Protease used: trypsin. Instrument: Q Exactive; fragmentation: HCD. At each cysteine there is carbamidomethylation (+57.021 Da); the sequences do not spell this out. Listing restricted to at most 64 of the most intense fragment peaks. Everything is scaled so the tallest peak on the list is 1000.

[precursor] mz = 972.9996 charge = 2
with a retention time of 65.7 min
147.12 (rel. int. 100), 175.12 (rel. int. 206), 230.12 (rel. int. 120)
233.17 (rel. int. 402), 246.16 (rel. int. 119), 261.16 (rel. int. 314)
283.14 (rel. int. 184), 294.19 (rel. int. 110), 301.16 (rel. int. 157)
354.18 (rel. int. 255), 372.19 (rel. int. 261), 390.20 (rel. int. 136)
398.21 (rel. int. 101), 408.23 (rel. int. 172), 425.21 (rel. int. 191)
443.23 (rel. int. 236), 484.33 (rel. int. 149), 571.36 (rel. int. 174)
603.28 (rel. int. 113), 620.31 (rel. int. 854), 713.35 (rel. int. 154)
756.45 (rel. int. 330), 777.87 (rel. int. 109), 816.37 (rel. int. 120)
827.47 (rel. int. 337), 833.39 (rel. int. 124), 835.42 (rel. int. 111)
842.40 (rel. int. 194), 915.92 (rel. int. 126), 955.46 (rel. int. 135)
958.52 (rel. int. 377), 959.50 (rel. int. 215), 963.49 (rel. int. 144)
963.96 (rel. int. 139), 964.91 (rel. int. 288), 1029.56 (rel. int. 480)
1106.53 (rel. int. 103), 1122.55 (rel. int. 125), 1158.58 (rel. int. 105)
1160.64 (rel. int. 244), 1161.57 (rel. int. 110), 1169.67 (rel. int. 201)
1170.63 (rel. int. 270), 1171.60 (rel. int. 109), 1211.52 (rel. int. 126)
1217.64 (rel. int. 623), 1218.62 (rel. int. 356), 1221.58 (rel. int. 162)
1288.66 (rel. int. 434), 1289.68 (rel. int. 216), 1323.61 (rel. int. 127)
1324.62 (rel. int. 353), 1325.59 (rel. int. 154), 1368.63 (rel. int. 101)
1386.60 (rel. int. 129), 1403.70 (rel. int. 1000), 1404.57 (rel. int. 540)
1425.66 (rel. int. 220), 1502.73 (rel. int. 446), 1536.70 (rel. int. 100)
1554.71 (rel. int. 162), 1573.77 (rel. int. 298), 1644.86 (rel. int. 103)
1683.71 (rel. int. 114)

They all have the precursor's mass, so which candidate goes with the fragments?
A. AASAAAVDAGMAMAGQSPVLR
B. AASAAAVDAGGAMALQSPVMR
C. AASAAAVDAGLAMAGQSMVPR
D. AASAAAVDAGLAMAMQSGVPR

A, sequence AASAAAVDAGMAMAGQSPVLR.

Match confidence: 99%
Fragment ions: [(175.12, "y1"), (484.33, "y4"), (571.36, "y5"), (756.45, "y7"), (827.47, "y8"), (958.52, "y9"), (1029.56, "y10"), (1217.64, "y12"), (1288.66, "y13"), (1403.70, "y14"), (1502.73, "y15"), (1573.77, "y16"), (1644.86, "y17"), (230.12, "b3"), (301.16, "b4"), (372.19, "b5"), (443.23, "b6"), (283.14, "b4-H2O"), (354.18, "b5-H2O"), (425.21, "b6-H2O")]